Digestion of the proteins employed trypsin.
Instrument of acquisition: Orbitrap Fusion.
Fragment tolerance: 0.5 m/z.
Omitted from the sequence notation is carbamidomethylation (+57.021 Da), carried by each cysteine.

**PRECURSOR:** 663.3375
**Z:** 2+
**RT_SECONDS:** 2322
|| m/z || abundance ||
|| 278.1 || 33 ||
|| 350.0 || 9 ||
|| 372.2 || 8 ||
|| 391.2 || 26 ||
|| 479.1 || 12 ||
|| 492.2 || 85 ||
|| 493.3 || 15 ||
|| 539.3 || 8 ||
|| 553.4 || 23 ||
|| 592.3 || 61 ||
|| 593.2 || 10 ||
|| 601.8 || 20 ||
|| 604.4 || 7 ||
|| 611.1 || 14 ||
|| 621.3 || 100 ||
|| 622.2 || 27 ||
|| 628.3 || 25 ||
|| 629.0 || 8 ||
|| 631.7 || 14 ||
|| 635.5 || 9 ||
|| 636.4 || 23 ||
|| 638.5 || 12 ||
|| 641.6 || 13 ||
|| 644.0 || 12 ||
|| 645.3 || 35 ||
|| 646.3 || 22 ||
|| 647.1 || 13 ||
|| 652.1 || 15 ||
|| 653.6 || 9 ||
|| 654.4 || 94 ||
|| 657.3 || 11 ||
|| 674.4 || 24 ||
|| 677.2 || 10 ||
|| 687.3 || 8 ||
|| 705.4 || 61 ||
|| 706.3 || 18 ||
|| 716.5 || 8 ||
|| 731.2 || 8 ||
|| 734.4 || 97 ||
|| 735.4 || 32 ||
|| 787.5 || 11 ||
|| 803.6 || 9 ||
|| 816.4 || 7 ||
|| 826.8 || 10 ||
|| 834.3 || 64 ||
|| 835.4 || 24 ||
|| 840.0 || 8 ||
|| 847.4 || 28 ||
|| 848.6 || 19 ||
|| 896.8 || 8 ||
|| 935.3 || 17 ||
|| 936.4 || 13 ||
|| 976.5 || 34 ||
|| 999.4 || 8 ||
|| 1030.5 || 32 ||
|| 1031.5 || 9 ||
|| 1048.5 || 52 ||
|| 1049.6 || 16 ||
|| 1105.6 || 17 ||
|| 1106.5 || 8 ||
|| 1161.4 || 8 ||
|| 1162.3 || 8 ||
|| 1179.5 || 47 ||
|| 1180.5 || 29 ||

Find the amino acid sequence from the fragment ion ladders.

Charge 2+ and m/z 663.3375 put the neutral mass of the precursor at 1324.660 Da.

y series, C-terminal residue first, counted from water plus a proton (19.018):
y2 278.1: +259.1 = a gap, perhaps C(+57.02) + V, or K/Q + M
y3 391.2: +113.1 = L/I
y4 492.2: +101.0 = T
y5 621.3: +129.1 = E
y6 734.4: +113.1 = L/I
y7 847.4: +113.0 = L/I
y8 976.5: +129.1 = E
y9 1105.6: +129.1 = E
The whole peptide (MH+) lies 220.1 above the last y ion, matching a gap, perhaps G + Y

b series, read from the N-terminus, starting from a proton (1.007):
b(n) 350.0: +349.0 = a gap, perhaps W + Y
b(n) 479.1: +129.1 = E
b(n) 592.3: +113.2 = L/I
b(n) 705.4: +113.1 = L/I
b(n) 834.3: +128.9 = E
b(n) 935.3: +101.0 = T
b(n) 1048.5: +113.2 = L/I
b(n) 1179.5: +131.0 = M
The last b ion falls 128.2 short of MH+ minus water, which corresponds to K/Q

That gives <gap 220.1>EELLETLM(K/Q); these steps do not settle the rest. Each L may be isoleucine.

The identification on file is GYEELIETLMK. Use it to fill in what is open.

The gap of 220.1 is GY, calculated 220.085.
The peptide's calculated mass is 1324.658 Da.

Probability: 99%
Annotated peaks:
y2: 278.1
y3: 391.2
y4: 492.2
y5: 621.3
y6: 734.4
y7: 847.4
y8: 976.5
y9: 1105.6
y9++: 553.4
b3: 350.0
b4: 479.1
b5: 592.3
b6: 705.4
b7: 834.3
b8: 935.3
b9: 1048.5
b10: 1179.5
y5-NH3: 604.4
y6-H2O: 716.5
b6-H2O: 687.3
b7-H2O: 816.4
b9-H2O: 1030.5
b10-H2O: 1161.4
precursor-H2O++: 654.4
y4 iso1: 493.3
b5 iso1: 593.2
y5 iso1: 622.2
b6 iso1: 706.3
y6 iso1: 735.4
b7 iso1: 835.4
y7 iso1: 848.6
b9-H2O iso1: 1031.5
b9 iso1: 1049.6
y9 iso1: 1106.5
b10 iso1: 1180.5